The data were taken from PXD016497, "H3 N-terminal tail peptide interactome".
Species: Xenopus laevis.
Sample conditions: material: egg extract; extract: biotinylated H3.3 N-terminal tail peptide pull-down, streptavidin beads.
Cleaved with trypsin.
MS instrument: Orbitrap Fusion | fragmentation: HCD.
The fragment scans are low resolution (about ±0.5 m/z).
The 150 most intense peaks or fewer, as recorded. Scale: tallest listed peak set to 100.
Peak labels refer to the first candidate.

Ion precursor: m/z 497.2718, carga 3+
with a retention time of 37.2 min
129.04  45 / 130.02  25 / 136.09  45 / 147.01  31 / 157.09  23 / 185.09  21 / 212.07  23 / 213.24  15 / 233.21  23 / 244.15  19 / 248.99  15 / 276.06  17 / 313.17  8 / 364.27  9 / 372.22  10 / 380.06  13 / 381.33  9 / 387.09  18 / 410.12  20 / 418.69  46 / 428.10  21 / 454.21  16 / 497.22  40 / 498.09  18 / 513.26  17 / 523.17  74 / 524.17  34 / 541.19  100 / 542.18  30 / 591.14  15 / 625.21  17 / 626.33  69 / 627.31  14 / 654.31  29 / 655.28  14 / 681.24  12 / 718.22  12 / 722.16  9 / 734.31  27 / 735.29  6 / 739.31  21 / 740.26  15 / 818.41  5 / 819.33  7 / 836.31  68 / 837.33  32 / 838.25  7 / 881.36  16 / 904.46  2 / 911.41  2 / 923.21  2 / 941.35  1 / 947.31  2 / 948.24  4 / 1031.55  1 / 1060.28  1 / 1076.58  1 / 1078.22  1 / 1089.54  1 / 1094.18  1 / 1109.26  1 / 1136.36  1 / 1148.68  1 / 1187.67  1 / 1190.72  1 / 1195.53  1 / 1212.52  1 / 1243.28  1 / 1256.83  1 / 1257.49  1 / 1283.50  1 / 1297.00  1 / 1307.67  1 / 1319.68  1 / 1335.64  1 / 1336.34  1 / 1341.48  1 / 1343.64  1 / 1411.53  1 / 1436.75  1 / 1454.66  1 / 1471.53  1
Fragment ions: y1 147.01, y4 524.17, y5 625.21, y6 739.31, y7 836.31, y7²⁺ 418.69, b2 244.15, b4 454.21, b6 654.31, b12 1343.64, y7-H2O 818.41, y7-NH3 819.33, b5-H2O 523.17, b7-NH3 734.31, a5 513.26, a1 or y1-H2O 129.04, a3 or y5²⁺ 313.17, y7-NH3²⁺ or y7-H2O²⁺ 410.12, b5 or b10²⁺ 541.19, immonium Y 136.09, b6 13C 655.28, b7-NH3 13C 735.29, y7 13C 837.33
Possible peptides:
- RSPLSIPNTDYVK (very high, 99%)
Elemental formula: C66H108N18O21 | Calculated mass: 1488.7936 Da | Bond coverage: 7 of 12 | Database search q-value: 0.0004 | Precursor neutral mass: 1488.794 Da